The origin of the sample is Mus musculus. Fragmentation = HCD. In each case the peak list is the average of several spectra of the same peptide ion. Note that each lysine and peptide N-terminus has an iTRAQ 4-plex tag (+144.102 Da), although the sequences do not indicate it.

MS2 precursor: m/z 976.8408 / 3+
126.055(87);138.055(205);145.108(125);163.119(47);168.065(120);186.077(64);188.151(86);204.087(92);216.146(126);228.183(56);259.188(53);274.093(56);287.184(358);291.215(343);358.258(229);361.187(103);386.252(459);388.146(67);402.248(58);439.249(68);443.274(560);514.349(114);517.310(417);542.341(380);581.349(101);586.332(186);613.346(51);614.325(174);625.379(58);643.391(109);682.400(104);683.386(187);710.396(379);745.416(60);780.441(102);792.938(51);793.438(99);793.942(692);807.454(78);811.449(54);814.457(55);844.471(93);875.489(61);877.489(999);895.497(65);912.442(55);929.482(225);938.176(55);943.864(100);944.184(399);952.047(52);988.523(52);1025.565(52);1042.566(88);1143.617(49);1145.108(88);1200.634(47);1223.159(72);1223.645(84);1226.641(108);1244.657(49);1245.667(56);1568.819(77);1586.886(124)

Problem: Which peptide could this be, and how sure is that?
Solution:
1. AAVGVTGNDITTPPNKEPPPS[+79.9663]PEK, 0.99

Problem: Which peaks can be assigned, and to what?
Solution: {"y1": 291.215, "y3": 517.310, "b1": 216.146, "b2": 287.184, "b3": 386.252, "b4": 443.274, "b5": 542.341, "b6": 643.391, "b8": 814.457, "b9": 929.482, "b10": 1042.566, "b11": 1143.617, "b12": 1244.657, "y2-H2O": 402.248, "y4-H3PO4": 586.332, "y5-H3PO4": 683.386, "y6-H3PO4": 780.441, "y7-H3PO4": 877.489, "y7-H3PO4^2": 439.249, "y11-H3PO4^2": 745.416, "y12-H3PO4": 1586.886, "y12-H3PO4^2": 793.942, "y13-H3PO4^2": 844.471, "y19-H3PO4^2": 1145.108, "b6-H2O": 625.379, "b7-H2O": 682.400, "b12-H2O": 1226.641, "a1": 188.151, "a2": 259.188, "a3": 358.258, "a5": 514.349, "parent-H3PO4^3": 944.184, "internal TGND": 388.146, "internal PPNK": 581.349, "internal PNKE": 613.346, "internal PPNKE": 710.396, "internal PPNKEP": 807.454, "cleaved tag": 145.108, "b12 M+1": 1245.667}

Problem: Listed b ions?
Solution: b1, b2, b3, b4, b5, b6, b8, b9, b10, b11 and b12.